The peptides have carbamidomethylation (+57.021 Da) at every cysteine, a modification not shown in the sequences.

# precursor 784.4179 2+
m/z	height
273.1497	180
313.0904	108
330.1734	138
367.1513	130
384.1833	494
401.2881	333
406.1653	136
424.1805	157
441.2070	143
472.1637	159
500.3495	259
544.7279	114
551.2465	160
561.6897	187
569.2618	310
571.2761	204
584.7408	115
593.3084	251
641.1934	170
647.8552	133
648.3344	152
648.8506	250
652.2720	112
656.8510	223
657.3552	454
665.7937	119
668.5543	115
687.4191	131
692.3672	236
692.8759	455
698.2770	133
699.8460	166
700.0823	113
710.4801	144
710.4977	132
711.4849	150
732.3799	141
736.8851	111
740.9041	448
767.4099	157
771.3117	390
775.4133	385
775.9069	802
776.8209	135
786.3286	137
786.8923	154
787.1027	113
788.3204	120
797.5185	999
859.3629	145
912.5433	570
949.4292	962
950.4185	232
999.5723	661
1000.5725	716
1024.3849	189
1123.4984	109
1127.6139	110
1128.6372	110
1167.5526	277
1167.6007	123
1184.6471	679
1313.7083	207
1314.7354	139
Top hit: SPAQGQSDSPIVLLR, 99%
Matched peaks: 797.5185 y7 | 775.9069 precursor-17^2 | 1000.5725 y9+i | 1184.6471 y11 | 999.5723 y9 | 912.5433 y8 | 384.1833 b4 | 740.9041 y14^2 | 771.3117 b8 | 775.4133 precursor-18^2 | 401.2881 y3 | 569.2618 b6 | 1167.5526 b12 | 500.3495 y4 | 692.3672 y13^2 | 656.8510 y12^2 | 551.2465 b6-18 | 424.1805 b5-17 | 648.3344 y12-17^2 | 710.4801 y6 | 441.2070 b5 | 732.3799 y14-17^2 | 647.8552 y12-18^2 | 367.1513 b4-17 | 1127.6139 y10

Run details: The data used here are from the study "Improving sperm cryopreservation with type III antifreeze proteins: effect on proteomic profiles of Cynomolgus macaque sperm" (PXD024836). Enzyme used for proteolysis: trypsin. Recorded on timsTOF Pro.